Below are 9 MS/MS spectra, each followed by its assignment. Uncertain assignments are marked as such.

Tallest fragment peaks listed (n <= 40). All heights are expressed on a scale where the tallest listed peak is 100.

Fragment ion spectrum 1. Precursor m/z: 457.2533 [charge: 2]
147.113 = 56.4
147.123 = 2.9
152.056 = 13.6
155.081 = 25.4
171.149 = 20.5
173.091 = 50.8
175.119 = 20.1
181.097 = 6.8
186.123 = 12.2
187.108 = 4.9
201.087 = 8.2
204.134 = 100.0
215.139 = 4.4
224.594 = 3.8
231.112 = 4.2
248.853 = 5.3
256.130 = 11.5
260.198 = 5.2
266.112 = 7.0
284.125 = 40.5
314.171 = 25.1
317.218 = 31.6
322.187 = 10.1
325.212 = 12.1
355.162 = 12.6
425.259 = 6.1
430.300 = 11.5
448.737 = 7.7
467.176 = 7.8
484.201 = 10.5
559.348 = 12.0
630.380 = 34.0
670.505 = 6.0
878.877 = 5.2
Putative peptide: [Delta:H(2)C(2)]-EQAELLGK
Reliability: 90%
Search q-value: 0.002
Observed mass: 912.492 Da
Order not shown by the fragments: E1-Q2
Peak annotations: y1 +K (147.113), y2 +G (204.134), y3 +L (317.218), y4 +L (430.300), y5 +E (559.348), y6 +A (630.380), b2 +[Delta:H(2)C(2)]-EQ (284.125), b3 +A (355.162), b4 +E (484.201), y2-H2O (186.123), y2-NH3 (187.108), b2-H2O (266.112), b4-NH3 (467.176), a2 (256.130), p-NH3 2+ (448.737), internal AE-CO (173.091), internal AE (201.087), internal AEL (314.171)

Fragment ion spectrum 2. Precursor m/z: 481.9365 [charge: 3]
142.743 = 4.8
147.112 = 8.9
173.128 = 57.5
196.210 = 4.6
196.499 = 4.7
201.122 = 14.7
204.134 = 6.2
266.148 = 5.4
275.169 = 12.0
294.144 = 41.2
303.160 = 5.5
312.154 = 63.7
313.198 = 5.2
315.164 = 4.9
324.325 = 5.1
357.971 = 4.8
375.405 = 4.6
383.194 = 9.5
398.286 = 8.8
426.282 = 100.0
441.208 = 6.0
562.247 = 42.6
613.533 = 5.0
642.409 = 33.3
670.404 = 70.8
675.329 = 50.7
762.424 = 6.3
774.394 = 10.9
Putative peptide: RVGIPFVIDNEGK
Reliability: 99%
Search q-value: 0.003
Observed mass: 1442.788 Da
Order not shown by the fragments: R1-G3, P5-F6, D9-E11
Peak annotations: y1 +K (147.112), y2 +G (204.134), y5 +DNE (562.247), y6 +I (675.329), y7 +V (774.394), b3 +RVG (313.198), b4 +I (426.282), b6 +PF (670.404), y3-H2O (315.164), a4 (398.286), a6 (642.409)

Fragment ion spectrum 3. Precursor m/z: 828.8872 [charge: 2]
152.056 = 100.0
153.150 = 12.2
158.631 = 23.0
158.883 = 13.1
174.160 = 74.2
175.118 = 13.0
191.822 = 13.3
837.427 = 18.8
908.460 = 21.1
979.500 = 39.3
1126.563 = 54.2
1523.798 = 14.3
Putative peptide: ASDEQFAAFQ[Deamidated]IIC[Carbamidomethyl]R
Reliability: 85%
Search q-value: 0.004
Observed mass: 1655.760 Da
Order not shown by the fragments: A1-Q5, F9-C13
Peak annotations: y1 +R (175.118), y6 (837.427), y7 +A (908.460), y8 +A (979.500), y9 +F (1126.563)

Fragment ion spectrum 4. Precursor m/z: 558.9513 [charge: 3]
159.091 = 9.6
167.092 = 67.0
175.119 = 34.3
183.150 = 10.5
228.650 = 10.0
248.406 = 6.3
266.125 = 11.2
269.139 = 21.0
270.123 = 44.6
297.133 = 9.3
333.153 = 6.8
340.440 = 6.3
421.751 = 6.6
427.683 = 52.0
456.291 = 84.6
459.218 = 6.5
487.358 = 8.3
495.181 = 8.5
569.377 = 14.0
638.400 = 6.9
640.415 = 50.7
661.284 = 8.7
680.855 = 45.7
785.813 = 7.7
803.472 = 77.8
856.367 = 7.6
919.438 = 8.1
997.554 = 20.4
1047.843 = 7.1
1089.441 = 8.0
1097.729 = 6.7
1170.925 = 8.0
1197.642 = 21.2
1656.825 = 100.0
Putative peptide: QWYEAH[Carbamidomethyl]YALPLAR
Reliability: 75%
Observed mass: 1673.832 Da
Peak annotations: y1 +R (175.119), y4 +PLA (456.291), y4 2+ (228.650), y5 +L (569.377), y6 +A (640.415), y7 +Y (803.472), y8 +H[Carbamidomethyl] (997.554), y10 +EA (1197.642), y11 2+ +Y (680.855), b2-H2O (297.133), b6-H2O 2+ (427.683), b8-NH3 (1089.441), internal AH[Carbamidomethyl] (266.125), W immonium (159.091)

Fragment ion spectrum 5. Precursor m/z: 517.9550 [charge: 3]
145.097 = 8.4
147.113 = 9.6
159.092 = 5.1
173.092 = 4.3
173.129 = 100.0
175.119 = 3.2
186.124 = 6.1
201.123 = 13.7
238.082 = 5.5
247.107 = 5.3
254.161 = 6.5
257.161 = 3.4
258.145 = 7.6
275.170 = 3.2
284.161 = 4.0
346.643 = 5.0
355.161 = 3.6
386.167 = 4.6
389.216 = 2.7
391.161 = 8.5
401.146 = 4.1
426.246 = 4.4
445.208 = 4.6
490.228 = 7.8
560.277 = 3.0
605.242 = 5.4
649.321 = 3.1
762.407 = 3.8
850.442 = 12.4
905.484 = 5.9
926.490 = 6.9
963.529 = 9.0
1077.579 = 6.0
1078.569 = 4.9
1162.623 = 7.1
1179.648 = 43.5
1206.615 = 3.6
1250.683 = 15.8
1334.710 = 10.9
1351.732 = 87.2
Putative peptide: SITAPRPPTELNQK
Reliability: 99%
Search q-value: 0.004
Observed mass: 1550.843 Da
Order not shown by the fragments: S1-I2, P5-R6, P7-L11
Peak annotations: y1 +K (147.113), y2 +Q (275.170), y3 +N (389.216), y8 (926.490), y10 +PR (1179.648), y11 +A (1250.683), y12 +T (1351.732), b2 +SI (201.123), y2-H2O (257.161), y2-NH3 (258.145), y10-NH3 (1162.623), y12-NH3 (1334.710), b3-H2O (284.161), a2 (173.129), internal TA-CO (145.097), internal TA (173.092), internal PR (254.161), internal TAPR (426.246)

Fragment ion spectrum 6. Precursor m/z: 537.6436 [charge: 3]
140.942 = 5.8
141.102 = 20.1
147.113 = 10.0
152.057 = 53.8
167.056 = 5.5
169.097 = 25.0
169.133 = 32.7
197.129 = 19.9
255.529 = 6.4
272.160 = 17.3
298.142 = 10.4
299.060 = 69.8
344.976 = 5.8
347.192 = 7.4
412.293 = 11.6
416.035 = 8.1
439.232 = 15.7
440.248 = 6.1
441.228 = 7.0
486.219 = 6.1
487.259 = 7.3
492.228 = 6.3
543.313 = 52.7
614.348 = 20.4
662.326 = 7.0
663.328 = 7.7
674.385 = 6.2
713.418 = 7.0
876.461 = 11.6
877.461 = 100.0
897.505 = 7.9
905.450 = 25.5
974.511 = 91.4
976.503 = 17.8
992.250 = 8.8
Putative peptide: KLGIPGTTEVAPVAEK selected as M+1
Reliability: 90%
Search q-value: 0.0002
Observed mass: 1609.909 Da (M+1 peak)
Order not shown by the fragments: K1-I4, P5-E9, P12-V13, A14-E15
Peak annotations: y1 +K (147.113), y3 +AE (347.192), y5 +PV (543.313), y5 2+ (272.160), y6 +A (614.348), y7 +V (713.418), b4 (412.293), b9 (897.505), b3-H2O 2+ (141.102), b9-H2O 2+ (440.248), internal PGTTE (486.219)

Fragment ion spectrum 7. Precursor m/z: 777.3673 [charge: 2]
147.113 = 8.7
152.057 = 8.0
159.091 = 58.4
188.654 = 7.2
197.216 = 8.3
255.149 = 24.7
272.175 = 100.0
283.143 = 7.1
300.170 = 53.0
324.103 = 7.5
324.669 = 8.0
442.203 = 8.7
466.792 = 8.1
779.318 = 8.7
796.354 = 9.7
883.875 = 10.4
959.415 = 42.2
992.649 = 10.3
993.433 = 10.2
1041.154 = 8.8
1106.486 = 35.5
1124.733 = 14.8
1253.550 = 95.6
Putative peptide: WLFFYSQNEYR selected as M+1
Reliability: 90%
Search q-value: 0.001
Observed mass: 1552.720 Da (M+1 peak)
Order not shown by the fragments: W1-L2, S6-R11
Peak annotations: y6 (796.354), y7 +Y (959.415), y8 +F (1106.486), y9 +F (1253.550), b2 +WL (300.170), a2 (272.175), W immonium (159.091)

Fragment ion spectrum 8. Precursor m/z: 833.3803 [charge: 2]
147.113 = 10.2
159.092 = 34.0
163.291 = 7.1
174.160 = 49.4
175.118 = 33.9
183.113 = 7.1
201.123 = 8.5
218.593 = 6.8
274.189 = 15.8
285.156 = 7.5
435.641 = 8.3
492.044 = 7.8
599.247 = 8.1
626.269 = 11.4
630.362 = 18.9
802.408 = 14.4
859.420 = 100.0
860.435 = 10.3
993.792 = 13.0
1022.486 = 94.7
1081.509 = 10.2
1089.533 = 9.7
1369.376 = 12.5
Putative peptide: EVDNWYGGN[Deamidated]NLEVR
Reliability: 85%
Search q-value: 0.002
Observed mass: 1664.746 Da
Order not shown by the fragments: E1-W5, G8-N9, N10-E12
Peak annotations: y1 +R (175.118), y2 +V (274.189), y5 +NLE (630.362), y7 +GN[Deamidated] (802.408), y8 +G (859.420), y9 +Y (1022.486), b5-H2O (626.269), a2 (201.123), W immonium (159.092)

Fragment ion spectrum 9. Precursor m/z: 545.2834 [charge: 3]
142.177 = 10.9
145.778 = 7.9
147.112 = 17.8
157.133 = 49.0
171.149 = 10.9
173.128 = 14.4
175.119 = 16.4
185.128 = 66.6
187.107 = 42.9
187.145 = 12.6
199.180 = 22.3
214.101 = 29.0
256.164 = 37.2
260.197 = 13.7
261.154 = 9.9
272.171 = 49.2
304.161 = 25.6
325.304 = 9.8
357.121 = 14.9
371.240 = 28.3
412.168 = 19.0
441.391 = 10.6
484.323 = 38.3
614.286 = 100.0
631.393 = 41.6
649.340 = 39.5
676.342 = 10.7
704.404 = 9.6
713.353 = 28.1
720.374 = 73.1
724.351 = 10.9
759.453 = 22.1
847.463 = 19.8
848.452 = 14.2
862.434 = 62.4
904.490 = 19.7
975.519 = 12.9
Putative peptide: DRLNDVC[Carbamidomethyl]QFIVPR selected as M+2
Reliability: 99%
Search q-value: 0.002
Observed mass: 1632.828 Da (M+2 peak)
Order not shown by the fragments: D1-D5
Peak annotations: y1 +R (175.119), y2 +P (272.171), y3 +V (371.240), y4 +I (484.323), y5 +F (631.393), y6 +Q (759.453), b5 (614.286), b6 +V (713.353)

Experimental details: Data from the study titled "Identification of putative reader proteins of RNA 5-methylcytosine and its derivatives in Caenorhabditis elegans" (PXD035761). Sample: Caenorhabditis elegans. Protease: trypsin. Note that the instrument was Q Exactive. Fragment peaks have been charge-reduced to 1+ wherever their charge could be determined.